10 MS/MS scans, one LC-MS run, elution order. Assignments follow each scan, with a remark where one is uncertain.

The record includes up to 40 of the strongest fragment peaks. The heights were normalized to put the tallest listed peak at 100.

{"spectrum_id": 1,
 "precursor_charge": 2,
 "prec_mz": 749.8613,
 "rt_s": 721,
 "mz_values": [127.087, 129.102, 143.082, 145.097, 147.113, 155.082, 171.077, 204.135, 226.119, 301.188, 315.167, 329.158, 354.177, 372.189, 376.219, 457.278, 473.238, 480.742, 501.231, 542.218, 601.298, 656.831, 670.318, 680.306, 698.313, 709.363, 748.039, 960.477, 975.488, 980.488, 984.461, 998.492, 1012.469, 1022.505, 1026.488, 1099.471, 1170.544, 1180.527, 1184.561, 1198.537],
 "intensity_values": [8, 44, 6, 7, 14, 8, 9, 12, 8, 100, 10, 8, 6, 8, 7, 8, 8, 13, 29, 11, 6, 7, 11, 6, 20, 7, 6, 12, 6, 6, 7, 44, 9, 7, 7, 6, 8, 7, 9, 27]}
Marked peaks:
* 147.113 = y1
* 204.135 = y2
* 301.188 = y3
* 457.278 = y5
* 998.492 = y12
* 1184.561 = y14
* 656.831 = y15 2+
* 315.167 = b3
* 372.189 = b4
* 501.231 = b5
* 1099.471 = b13
* 1198.537 = b14
* 129.102 = y1-H2O
* 980.488 = y12-H2O
* 354.177 = b4-H2O
* 1180.527 = b14-H2O
* 473.238 = a5
* 1170.544 = a14
* 127.087 = int(PG-CO)
* 143.082 = int(P(+15.99)G-CO)
* 155.082 = int(PG)
* 171.077 = int(P(+15.99)G)
Suggested sequence: GEKGEP(+15.99)GGAGADGVPGK
Probability correct: 65%
Lower-ranked matches: none of these (prob. 35%)

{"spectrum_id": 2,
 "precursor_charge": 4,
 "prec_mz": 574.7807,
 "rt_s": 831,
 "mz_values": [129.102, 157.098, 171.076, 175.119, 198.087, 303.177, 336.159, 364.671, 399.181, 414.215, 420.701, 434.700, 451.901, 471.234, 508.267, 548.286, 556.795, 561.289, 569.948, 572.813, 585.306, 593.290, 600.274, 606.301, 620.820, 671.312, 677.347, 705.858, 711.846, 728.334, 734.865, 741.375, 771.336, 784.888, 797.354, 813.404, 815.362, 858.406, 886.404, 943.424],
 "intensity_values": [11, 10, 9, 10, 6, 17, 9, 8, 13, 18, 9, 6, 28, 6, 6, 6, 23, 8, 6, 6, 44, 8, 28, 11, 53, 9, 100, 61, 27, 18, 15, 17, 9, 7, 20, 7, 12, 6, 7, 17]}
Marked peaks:
* 175.119 = y1
* 508.267 = y10 2+
* 556.795 = y11 2+
* 585.306 = y12 2+
* 620.820 = y13 2+
* 677.347 = y14 2+
* 451.901 = y14 3+
* 705.858 = y15 2+
* 741.375 = y16 2+
* 784.888 = y17 2+
* 813.404 = y18 2+
* 414.215 = b4
* 471.234 = b5
* 600.274 = b6
* 671.312 = b7
* 336.159 = b7 2+
* 728.334 = b8
* 364.671 = b8 2+
* 815.362 = b9
* 886.404 = b10
* 943.424 = b11
* 593.290 = b20 3+
* 548.286 = y11-NH3 2+
* 797.354 = b9-H2O
* 399.181 = b9-H2O 2+
* 434.700 = b10-H2O 2+
* 858.406 = a10
* 171.076 = int(P(+15.99)G)
Suggested sequence: RGSP(+15.99)GEAGSAGP(+15.99)AGPP(+15.99)GLRGSP(+15.99)GSR
Probability correct: 70%
Lower-ranked matches: none of these (prob. 30%)

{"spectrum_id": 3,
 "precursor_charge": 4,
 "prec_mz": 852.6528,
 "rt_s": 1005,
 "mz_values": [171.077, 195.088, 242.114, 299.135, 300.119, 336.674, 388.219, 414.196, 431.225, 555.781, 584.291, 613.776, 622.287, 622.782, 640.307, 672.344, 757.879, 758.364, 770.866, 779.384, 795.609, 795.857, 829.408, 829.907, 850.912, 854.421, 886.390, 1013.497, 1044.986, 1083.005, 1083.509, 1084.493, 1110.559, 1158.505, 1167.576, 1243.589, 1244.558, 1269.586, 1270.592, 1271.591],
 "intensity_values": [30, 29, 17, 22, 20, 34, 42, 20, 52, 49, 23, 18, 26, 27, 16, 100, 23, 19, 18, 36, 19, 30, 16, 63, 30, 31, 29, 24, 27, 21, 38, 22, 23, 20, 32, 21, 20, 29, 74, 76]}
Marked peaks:
* 672.344 = y7
* 336.674 = y7 2+
* 1243.589 = y13
* 622.287 = y13 2+
* 195.088 = b2
* 1084.493 = b11
* 1083.005 = b23 2+
* 613.776 = y13-NH3 2+
* 242.114 = int(P(+15.99)GA)
* 299.135 = int(GQP(+15.99))
* 300.119 = int(GEP(+15.99))
* 1083.509 = b23 2+ isotope
Suggested sequence: GHSGM(+15.99)DGLKGQP(+15.99)GAQGVKGEP(+15.99)GAP(+15.99)GENGTP(+15.99)GQAGAR
Probability correct: 30%
Lower-ranked matches: none of these (prob. 70%)

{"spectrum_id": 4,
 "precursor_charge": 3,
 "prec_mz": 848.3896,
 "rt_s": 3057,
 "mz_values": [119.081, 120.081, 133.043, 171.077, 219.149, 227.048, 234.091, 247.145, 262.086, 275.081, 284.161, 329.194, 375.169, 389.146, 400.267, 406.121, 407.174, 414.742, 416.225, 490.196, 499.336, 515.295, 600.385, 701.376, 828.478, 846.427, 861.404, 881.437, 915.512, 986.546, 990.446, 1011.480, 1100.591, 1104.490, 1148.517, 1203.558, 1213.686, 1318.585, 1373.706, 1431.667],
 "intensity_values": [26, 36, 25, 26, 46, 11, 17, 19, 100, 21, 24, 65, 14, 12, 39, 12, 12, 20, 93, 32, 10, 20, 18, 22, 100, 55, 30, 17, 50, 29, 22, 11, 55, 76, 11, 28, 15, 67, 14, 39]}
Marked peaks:
* 400.267 = y3
* 499.336 = y4
* 600.385 = y5
* 828.478 = y7
* 414.742 = y7 2+
* 915.512 = y8
* 986.546 = y9
* 1100.591 = y10
* 1213.686 = y11
* 1373.706 = y12
* 881.437 = y16 2+
* 1011.480 = y18 2+
* 1148.517 = y20 2+
* 247.145 = b2
* 407.174 = b3
* 219.149 = a2
* 375.169 = int(TC(+57.02)I)
* 406.121 = int(C(+57.02)NM)
* 120.081 = Imm-F
* 133.043 = Imm-C(cam)
Suggested sequence: VFC(+57.02)NMETGETC(+57.02)INASPMTVPRK isolated at M+1
Probability correct: 95%
Lower-ranked matches: none found
Explained intensity: 41%

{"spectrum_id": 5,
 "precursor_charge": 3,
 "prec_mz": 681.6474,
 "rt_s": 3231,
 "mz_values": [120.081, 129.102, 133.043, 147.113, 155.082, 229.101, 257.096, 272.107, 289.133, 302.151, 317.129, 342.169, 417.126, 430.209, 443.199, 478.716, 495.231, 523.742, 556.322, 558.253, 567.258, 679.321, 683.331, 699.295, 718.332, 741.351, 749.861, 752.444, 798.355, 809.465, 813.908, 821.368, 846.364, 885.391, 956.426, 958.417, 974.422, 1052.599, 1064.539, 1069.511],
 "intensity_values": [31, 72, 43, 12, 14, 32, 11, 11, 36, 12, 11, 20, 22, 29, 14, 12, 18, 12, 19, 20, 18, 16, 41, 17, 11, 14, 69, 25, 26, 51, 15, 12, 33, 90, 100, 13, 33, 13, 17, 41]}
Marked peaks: nothing assigned
Suggested sequence: none found

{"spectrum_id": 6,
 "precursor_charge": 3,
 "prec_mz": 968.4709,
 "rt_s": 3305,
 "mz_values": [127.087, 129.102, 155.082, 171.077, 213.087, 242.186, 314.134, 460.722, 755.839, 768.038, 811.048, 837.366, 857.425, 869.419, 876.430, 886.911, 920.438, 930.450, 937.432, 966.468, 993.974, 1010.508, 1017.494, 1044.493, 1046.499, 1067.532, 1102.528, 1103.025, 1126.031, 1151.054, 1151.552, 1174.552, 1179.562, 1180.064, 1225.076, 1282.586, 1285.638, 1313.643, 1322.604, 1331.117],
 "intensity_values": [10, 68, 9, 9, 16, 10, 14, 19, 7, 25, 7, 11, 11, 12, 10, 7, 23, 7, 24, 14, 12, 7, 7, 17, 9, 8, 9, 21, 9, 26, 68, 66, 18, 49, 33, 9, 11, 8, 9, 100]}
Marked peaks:
* 920.438 = y9
* 460.722 = y9 2+
* 755.839 = y14 2+
* 837.366 = y15 2+
* 886.911 = y16 2+
* 937.432 = y17 2+
* 993.974 = y18 2+
* 1044.493 = y19 2+
* 1126.031 = y20 2+
* 1174.552 = y21 2+
* 1225.076 = y22 2+
* 1282.586 = y23 2+
* 1331.117 = y24 2+
* 930.450 = y25 3+
* 242.186 = b2
* 1322.604 = y24-NH3 2+
* 213.087 = int(PD)
* 314.134 = int(PDT)
Suggested sequence: LKPDTPYTITVYSQYPDGEGGRMTGR isolated at M+1
Probability correct: 99%
Lower-ranked matches: none found
Explained intensity: 49%

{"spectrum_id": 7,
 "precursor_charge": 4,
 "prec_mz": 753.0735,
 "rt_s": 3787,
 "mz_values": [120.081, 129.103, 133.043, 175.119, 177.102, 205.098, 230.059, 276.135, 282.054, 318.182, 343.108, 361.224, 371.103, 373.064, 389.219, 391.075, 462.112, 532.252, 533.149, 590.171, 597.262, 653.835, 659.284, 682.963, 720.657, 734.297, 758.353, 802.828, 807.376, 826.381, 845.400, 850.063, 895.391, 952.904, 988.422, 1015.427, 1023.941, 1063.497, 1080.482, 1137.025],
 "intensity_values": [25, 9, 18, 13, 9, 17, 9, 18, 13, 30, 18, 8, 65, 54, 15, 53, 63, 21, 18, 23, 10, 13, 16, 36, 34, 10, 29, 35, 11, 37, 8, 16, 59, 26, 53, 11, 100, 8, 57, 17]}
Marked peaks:
* 175.119 = y1
* 1063.497 = y8
* 532.252 = y8 2+
* 734.297 = y11 2+
* 802.828 = y12 2+
* 895.391 = y14 2+
* 597.262 = y14 3+
* 952.904 = y15 2+
* 988.422 = y16 2+
* 659.284 = y16 3+
* 1023.941 = y17 2+
* 682.963 = y17 3+
* 1080.482 = y18 2+
* 720.657 = y18 3+
* 1137.025 = y19 2+
* 758.353 = y19 3+
* 807.376 = y20 3+
* 826.381 = y21 3+
* 850.063 = y22 3+
* 391.075 = b3
* 462.112 = b4
* 533.149 = b5
* 590.171 = b6
* 1015.427 = y17-NH3 2+
* 373.064 = b3-H2O
* 177.102 = int(GF-CO)
* 205.098 = int(GF)
* 276.135 = int(AGF)
* 318.182 = int(GFL)
* 389.219 = int(AGFL)
* 120.081 = Imm-F
* 133.043 = Imm-C(cam)
Suggested sequence: C(+39.99)SC(+57.02)AAGFLLAADGKHC(+57.02)EDVNEC(+57.02)ETRR
Probability correct: 75%
Lower-ranked matches: none of these (prob. 25%)

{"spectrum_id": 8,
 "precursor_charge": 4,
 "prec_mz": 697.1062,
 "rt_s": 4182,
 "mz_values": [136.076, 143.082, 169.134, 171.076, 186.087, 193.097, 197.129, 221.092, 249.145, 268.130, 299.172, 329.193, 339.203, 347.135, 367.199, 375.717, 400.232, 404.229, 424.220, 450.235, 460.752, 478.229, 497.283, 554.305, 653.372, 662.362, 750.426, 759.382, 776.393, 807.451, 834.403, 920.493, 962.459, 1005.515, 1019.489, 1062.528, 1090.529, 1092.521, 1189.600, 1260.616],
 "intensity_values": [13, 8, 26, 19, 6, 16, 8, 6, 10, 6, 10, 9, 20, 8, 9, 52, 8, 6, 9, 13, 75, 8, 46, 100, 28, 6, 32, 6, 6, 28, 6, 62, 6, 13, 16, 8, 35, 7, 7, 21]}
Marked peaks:
* 329.193 = y3
* 400.232 = y4
* 497.283 = y5
* 249.145 = y5 2+
* 554.305 = y6
* 653.372 = y7
* 750.426 = y8
* 375.717 = y8 2+
* 807.451 = y9
* 404.229 = y9 2+
* 920.493 = y10
* 460.752 = y10 2+
* 1005.515 = y22 2+
* 221.092 = b2
* 478.229 = b5
* 776.393 = b8
* 367.199 = y8-NH3 2+
* 347.135 = b4-H2O
* 193.097 = a2
* 450.235 = a5
* 143.082 = int(P(+15.99)G-CO)
* 169.134 = int(PV-CO)
* 171.076 = int(P(+15.99)G)
* 186.087 = int(QG)
* 197.129 = int(PV)
* 268.130 = int(P(+15.99)GP)
* 299.172 = int(GLQ)
* 424.220 = int(P(+15.99)GPVG)
* 136.076 = Imm-Y
Suggested sequence: GYSGLQGLP(+15.99)GLAGLHGDQGAP(+15.99)GPVGPAGPR
Probability correct: 30%
Lower-ranked matches: none of these (prob. 70%)

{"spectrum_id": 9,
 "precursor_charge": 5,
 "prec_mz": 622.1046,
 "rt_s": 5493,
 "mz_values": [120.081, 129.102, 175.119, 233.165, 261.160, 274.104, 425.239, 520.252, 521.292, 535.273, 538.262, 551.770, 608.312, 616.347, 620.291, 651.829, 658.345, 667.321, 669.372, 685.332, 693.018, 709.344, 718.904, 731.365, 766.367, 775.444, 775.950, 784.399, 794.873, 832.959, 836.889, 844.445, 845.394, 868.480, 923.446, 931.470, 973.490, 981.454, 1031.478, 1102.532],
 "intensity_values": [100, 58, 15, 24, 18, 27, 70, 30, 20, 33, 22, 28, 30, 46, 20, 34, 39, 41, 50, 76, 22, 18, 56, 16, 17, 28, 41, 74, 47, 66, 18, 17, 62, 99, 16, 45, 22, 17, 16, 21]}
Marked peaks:
* 521.292 = y4
* 658.345 = y5
* 844.445 = y7
* 973.490 = y8
* 1102.532 = y9
* 551.770 = y9 2+
* 608.312 = y10 2+
* 651.829 = y11 2+
* 709.344 = y12 2+
* 766.367 = y13 2+
* 794.873 = y14 2+
* 845.394 = y15 2+
* 923.446 = y17 2+
* 1031.478 = y19 2+
* 538.262 = b5
* 685.332 = b6
* 784.399 = b7
* 931.470 = b8
* 129.102 = y1-H2O
* 836.889 = y15-NH3 2+
* 520.252 = b5-H2O
* 667.321 = b6-H2O
* 233.165 = int(FL-CO)
* 261.160 = int(FL)
* 274.104 = int(TDG)
* 120.081 = Imm-F
Suggested sequence: HAELSFVFLTDGVTGNDSLEESVHSMRK isolated at M+1
Probability correct: 99%
Lower-ranked matches: none found
Explained intensity: 61%

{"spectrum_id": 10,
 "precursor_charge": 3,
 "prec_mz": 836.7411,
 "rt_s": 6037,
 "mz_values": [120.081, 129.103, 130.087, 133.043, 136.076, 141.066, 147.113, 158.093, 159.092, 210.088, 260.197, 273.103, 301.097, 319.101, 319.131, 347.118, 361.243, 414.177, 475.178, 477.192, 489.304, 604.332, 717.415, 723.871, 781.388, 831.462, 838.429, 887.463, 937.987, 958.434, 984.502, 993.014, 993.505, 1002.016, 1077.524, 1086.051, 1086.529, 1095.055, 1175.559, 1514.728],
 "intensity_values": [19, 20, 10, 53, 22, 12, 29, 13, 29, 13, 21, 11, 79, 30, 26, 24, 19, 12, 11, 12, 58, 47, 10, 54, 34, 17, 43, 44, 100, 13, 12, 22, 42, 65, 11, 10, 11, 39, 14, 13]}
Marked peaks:
* 147.113 = y1
* 260.197 = y2
* 361.243 = y3
* 489.304 = y5
* 604.332 = y6
* 717.415 = y7
* 831.462 = y8
* 723.871 = y13 2+
* 781.388 = y14 2+
* 887.463 = y16 2+
* 937.987 = y17 2+
* 1002.016 = y18 2+
* 1095.055 = y19 2+
* 129.103 = y1-H2O
* 130.087 = y1-NH3
* 993.014 = y18-H2O 2+
* 993.505 = y18-NH3 2+
* 1086.051 = y19-H2O 2+
* 141.066 = b2-H2O
* 301.097 = b3-H2O
* 347.118 = int(C(+57.02)W)
* 475.178 = int(C(+57.02)WQ)
* 133.043 = Imm-C(cam)
* 159.092 = Imm-W
Suggested sequence: GTC(+57.02)WQTVIDGRC(+57.02)EININ(+0.98)GATLK isolated at M+1
Probability correct: 90%
Lower-ranked matches: none found
Explained intensity: 76%

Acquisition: Organism of origin: Mus musculus. Experimental condition: material: extracellular matrix deposited by neonatal dermal fibroblasts; genotype: Spag17 heterozygous; extract: decellularized matrix, urea solubilized, deglycosylated, Lys-C/trypsin digest. Protease for the digest: trypsin. Acquisition was done on LTQ Orbitrap Velos.